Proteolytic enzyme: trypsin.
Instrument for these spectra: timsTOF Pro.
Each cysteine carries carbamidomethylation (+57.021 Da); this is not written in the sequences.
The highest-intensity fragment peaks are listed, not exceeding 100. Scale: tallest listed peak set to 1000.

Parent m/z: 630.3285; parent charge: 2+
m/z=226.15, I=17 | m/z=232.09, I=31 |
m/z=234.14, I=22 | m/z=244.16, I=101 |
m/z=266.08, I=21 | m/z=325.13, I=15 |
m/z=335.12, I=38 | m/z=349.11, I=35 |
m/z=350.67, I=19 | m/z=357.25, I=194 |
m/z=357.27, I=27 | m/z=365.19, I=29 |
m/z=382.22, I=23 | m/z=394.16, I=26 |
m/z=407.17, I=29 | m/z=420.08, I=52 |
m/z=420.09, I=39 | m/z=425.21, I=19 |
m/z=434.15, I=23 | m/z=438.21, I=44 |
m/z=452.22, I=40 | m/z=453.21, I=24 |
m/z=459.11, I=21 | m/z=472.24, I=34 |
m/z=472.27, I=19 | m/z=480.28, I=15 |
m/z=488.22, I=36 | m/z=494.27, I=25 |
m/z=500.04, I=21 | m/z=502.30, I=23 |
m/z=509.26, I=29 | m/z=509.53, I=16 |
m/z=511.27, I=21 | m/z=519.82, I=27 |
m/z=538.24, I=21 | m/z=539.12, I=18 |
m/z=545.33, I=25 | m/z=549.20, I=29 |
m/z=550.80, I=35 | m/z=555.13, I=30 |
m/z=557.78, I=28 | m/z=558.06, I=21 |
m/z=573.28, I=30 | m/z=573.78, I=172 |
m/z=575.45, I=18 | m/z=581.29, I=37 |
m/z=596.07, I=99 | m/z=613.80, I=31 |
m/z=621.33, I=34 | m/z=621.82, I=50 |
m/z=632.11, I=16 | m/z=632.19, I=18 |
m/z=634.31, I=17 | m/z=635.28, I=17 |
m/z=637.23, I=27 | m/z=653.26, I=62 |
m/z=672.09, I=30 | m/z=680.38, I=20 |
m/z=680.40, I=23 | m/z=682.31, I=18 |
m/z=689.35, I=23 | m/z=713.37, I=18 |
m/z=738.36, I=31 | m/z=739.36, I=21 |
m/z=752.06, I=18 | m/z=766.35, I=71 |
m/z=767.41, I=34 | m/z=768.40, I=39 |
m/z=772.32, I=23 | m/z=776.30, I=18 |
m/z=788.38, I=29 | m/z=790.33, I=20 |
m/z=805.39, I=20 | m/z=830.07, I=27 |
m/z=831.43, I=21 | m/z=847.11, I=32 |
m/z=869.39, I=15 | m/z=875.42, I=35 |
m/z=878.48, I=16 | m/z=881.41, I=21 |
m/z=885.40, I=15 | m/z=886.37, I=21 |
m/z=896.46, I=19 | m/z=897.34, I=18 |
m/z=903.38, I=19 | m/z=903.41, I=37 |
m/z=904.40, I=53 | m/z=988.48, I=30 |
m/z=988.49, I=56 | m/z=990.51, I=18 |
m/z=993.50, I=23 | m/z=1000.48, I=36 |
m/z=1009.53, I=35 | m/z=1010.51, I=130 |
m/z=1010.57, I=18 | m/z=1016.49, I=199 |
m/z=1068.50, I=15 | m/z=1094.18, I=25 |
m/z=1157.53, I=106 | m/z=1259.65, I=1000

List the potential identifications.
1. IHNQSHADIPK - firm

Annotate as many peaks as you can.
y2: 244.16
y3: 357.25
y4: 472.27
y6: 680.38
y7: 767.41
y10(2+): 573.78
b3: 365.19
b7: 788.38
b8: 903.41
b8(2+): 452.22
b9: 1016.49
y2-H2O: 226.15
b8-H2O: 885.40
b8-NH3: 886.37
a8: 875.42
a9: 988.49
prec-H2O(2+): 621.33
prec-NH3(2+): 621.82
prec: 1259.65

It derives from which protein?
Alpha-glucosidase (CCNA_02368, A0A0H3CAH1), residues 254 to 264.